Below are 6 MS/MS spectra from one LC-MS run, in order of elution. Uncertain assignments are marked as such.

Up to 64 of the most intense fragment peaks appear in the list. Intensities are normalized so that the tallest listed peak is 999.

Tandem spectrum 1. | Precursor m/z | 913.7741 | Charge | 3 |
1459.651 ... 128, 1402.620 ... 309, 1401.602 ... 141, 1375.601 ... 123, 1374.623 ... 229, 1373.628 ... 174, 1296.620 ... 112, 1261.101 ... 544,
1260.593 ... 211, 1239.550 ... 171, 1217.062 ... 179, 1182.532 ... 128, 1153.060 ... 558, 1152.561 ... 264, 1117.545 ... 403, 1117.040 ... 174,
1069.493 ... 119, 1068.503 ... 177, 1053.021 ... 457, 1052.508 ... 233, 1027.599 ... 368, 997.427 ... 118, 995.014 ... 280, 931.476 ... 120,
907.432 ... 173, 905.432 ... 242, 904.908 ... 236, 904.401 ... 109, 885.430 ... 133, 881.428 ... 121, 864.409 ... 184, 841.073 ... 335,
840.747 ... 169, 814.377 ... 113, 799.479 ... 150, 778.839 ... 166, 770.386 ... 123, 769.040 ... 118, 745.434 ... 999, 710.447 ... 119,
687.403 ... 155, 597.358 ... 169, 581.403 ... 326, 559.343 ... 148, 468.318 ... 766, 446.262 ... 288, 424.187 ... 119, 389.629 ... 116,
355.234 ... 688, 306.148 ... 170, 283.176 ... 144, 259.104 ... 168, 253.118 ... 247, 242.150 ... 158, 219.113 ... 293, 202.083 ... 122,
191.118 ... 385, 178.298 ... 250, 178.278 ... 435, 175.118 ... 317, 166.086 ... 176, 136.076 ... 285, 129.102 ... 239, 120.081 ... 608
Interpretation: FASEAEDKVREEC(+57.02)C(+57.02)PGKPLNVFR selected as M+1, probability 0.90
Elemental formula: C117H184N34O38S2
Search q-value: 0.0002
Protein: Leucine--tRNA ligase, cytoplasmic (Lars1, Q8BMJ2)
Species: Mus musculus
Peaks accounted for: 175.12 [y1+], 745.43 [y6+], 1027.60 [y9+], 881.43 [y14++], 995.01 [y16++], 1052.51 [y17++], 1117.04 [y18++], 1152.56 [y19++], 1217.06 [y20++], 1260.59 [y21++], 864.41 [y22+++], 219.11 [b2+], 306.15 [b3+], 997.43 [b17++], 1373.63 [b12-H2O+], 1374.62 [b12-NH3+], 191.12 [a2+], 907.43 [p-H2O+++], 283.18 [PGK internal], 120.08 [imm. F], 1117.55 [y18++ isotope], 1153.06 [y19++ isotope], 1261.10 [y21++ isotope]

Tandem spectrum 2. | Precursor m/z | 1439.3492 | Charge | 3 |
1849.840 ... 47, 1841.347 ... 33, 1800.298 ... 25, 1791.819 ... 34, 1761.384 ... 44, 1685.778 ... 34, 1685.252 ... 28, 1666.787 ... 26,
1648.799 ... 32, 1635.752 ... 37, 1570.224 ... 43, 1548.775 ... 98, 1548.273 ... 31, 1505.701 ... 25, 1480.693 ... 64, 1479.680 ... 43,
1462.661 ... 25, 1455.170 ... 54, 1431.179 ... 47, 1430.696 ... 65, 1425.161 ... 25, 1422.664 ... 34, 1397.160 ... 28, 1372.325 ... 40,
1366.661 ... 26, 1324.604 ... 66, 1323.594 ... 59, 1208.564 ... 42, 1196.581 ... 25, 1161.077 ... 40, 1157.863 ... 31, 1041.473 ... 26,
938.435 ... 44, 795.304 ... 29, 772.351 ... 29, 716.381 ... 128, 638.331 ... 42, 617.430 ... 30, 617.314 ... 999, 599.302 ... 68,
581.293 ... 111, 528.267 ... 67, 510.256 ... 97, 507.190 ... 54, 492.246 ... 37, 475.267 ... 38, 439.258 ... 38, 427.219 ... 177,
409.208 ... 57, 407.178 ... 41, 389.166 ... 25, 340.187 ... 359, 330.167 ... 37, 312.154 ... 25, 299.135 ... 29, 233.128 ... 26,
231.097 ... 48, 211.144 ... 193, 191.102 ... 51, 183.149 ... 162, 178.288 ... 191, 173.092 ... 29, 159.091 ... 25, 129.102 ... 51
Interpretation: SNPYMDSPQSIGFQATISAPHMHAYALELLFDQ(+0.98)LHEGAK, probability 0.30
Peaks accounted for: 1161.08 [y20++], 1196.58 [y21++], 1548.78 [y28++], 1648.80 [y30++], 1761.38 [y32++], 1372.33 [y37+++], 299.14 [b3+], 795.30 [b7+], 129.10 [y1-H2O+]

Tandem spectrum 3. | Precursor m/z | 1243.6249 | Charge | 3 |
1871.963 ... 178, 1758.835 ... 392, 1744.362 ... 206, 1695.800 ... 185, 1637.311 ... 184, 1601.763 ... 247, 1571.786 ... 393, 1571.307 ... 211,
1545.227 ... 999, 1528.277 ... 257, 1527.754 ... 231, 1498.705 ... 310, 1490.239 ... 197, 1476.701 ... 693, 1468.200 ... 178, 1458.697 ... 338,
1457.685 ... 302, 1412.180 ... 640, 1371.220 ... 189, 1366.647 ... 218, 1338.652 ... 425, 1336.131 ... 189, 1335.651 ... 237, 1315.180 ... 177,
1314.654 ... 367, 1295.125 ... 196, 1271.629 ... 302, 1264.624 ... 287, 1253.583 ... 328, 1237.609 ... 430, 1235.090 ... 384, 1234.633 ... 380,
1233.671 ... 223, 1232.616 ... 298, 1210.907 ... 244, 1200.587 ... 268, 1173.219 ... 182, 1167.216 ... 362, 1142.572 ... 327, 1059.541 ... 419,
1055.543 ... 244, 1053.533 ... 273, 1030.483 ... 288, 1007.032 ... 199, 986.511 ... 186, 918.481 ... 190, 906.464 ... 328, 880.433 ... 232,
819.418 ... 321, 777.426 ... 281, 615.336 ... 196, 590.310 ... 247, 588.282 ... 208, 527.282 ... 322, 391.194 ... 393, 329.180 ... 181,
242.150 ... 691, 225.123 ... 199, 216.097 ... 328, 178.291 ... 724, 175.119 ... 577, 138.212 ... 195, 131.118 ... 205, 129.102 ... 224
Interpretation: LQSQMSGQQLVEQSN(+0.98)VVLSTLWESHVTQSQVEK, probability 0.50; else LQSQMSGQQLVEQ(+0.98)SNVVLSTLWESHVTQSQVEK, probability 0.30; else LQSQMSGQQLVEQSNVVLSTLWESHVTQSQVEK selected as M+1, probability 0.05
Protein: Bifunctional coenzyme A synthase (Coasy, Q9DBL7)
Species: Mus musculus
Peaks accounted for for the leading candidate: 590.31 [y5+], 819.42 [y7+], 918.48 [y8+], 1055.54 [y9+], 1142.57 [y10+], 1271.63 [y11+], 1871.96 [y16+], 1314.65 [y23++], 1371.22 [y24++], 1527.75 [y27++], 1571.31 [y28++], 1744.36 [y31++], 242.15 [b2+], 329.18 [b3+], 588.28 [b5+], 1200.59 [b11+], 1457.69 [b13+], 1758.84 [b16+], 129.10 [y1-H2O+], 1490.24 [y26-H2O++], 225.12 [b2-NH3+], 1237.61 [p-H2O+++], 1458.70 [b13+ isotope]

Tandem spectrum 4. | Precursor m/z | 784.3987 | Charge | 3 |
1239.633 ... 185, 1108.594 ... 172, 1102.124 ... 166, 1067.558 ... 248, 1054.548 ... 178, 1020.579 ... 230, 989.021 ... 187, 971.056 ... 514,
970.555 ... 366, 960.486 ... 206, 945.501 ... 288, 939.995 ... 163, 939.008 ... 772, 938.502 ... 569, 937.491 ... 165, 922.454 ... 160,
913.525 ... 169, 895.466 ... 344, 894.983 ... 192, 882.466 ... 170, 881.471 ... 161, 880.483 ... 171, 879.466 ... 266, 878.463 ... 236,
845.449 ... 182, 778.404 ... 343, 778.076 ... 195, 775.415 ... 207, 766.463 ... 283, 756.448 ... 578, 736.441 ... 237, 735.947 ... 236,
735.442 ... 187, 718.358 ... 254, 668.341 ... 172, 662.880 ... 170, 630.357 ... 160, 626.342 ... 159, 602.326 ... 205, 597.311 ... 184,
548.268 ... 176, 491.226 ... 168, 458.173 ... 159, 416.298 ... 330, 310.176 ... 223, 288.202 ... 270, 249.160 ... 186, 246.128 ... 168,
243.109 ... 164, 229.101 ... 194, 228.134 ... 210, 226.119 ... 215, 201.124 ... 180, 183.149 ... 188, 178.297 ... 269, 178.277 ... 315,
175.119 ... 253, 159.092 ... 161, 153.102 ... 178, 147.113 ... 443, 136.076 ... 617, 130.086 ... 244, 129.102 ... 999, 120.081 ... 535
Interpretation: QN(+0.98)MTPQGLQIMVEHLSPWIK, probability 0.25; else Q(+0.98)NMTPQGLQIMVEHLSPWIK, probability 0.15; else QNMTPQGLQIMVEHLSPWIK selected as M+1, probability 0.10
Peaks accounted for for the leading candidate: 147.11 [y1+], 630.36 [y5+], 880.48 [y7+], 1108.59 [y9+], 1239.63 [y10+], 938.50 [y16++], 989.02 [y17++], 1054.55 [y18++], 129.10 [y1-H2O+], 130.09 [y1-NH3+], 881.47 [y15-NH3++], 458.17 [b4-H2O+], 778.40 [p-H2O+++], 159.09 [imm. W], 939.01 [y16++ isotope]

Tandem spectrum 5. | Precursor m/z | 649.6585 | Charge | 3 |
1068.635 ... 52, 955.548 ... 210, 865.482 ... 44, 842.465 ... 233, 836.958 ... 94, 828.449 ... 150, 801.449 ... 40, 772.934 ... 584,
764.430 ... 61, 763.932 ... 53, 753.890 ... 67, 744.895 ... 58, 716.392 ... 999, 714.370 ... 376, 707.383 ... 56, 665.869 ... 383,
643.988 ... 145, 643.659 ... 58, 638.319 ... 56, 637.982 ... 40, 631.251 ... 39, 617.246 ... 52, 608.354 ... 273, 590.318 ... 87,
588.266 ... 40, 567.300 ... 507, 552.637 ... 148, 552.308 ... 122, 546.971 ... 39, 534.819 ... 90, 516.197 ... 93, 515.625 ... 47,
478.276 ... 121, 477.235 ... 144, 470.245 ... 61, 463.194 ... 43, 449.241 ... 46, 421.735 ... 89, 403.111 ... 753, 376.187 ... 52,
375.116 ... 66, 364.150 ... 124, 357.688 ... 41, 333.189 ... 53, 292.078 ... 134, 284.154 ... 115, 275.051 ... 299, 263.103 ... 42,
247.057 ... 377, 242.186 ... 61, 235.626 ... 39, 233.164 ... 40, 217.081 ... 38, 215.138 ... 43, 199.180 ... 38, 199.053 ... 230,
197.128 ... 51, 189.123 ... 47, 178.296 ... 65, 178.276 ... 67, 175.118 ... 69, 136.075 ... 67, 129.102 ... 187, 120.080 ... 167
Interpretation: C(+39.99)MQLTDFILKFPHSAR, probability 0.75
Peaks accounted for: 175.12 [y1+], 333.19 [y3+], 470.25 [y4+], 235.63 [y4++], 567.30 [y5+], 284.15 [y5++], 714.37 [y6+], 357.69 [y6++], 842.47 [y7+], 421.74 [y7++], 955.55 [y8+], 478.28 [y8++], 1068.64 [y9+], 534.82 [y9++], 608.35 [y10++], 665.87 [y11++], 716.39 [y12++], 772.93 [y13++], 515.63 [y13+++], 836.96 [y14++], 275.05 [b2+], 403.11 [b3+], 516.20 [b4+], 617.25 [b5+], 707.38 [y12-H2O++], 763.93 [y13-H2O++], 828.45 [y14-NH3++], 247.06 [a2+], 375.12 [a3+], 643.66 [p-H2O+++], 643.99 [p-NH3+++], 197.13 [LT-H2O internal], 215.14 [LT internal], 217.08 [TD internal], 242.19 [LK internal], 263.10 [DF internal], 364.15 [TDF internal], 376.19 [DFI internal], 477.24 [LTDF internal], 120.08 [imm. F], 764.43 [y13-H2O++ isotope]

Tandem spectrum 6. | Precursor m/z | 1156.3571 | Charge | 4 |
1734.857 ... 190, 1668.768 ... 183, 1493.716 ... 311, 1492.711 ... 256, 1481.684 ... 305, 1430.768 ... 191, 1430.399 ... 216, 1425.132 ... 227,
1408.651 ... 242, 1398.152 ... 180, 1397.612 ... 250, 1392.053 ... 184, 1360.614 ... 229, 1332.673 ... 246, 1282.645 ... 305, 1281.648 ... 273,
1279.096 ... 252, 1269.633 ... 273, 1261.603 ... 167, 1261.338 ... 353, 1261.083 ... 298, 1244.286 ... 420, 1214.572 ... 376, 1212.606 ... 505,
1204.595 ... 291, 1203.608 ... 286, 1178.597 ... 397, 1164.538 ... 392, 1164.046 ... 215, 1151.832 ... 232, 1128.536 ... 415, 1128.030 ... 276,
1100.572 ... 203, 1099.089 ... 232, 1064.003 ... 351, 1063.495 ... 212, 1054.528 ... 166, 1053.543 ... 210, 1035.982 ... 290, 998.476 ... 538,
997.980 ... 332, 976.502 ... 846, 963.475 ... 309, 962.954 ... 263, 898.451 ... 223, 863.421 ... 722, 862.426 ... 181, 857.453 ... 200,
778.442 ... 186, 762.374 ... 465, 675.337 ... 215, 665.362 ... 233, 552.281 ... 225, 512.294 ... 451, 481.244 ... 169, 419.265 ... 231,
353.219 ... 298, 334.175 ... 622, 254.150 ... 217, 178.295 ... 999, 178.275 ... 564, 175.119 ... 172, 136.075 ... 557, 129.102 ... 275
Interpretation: IGYIFALLFVNKNFGEEKIPQSHIQQIC(+57.02)ENILTSGENLSR selected as M+2, probability 0.85
Elemental formula: C208H327N55O62S
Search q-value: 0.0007
Protein: Glutathione S-transferase LANCL1 (Lancl1, O89112)
Species: Mus musculus
Peaks accounted for: 175.12 [y1+], 675.34 [y6+], 762.37 [y7+], 863.42 [y8+], 976.50 [y9+], 1332.67 [y12+], 1492.71 [y13+], 1212.61 [y21++], 1281.65 [y33+++], 1392.05 [y36+++], 334.18 [b3+], 665.36 [b6+], 778.44 [b7+], 1099.09 [b19++], 1203.61 [y21-H2O++], 481.24 [GYIF internal], 136.08 [imm. Y], 1493.72 [y13+ isotope]

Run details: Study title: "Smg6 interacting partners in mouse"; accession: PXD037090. Sample species: Mus musculus. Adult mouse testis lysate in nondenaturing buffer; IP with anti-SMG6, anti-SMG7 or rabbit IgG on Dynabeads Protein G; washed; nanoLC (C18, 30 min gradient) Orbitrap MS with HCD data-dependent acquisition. Sample details: material: chromatoid body from testis; genotype: Smg6 germ-cell conditional knockout (Ngn3-Cre); extract: DDX4 immunoprecipitation (chromatoid body isolation). Proteins were digested with trypsin. Instrument: LTQ Orbitrap Elite (fragmentation by HCD).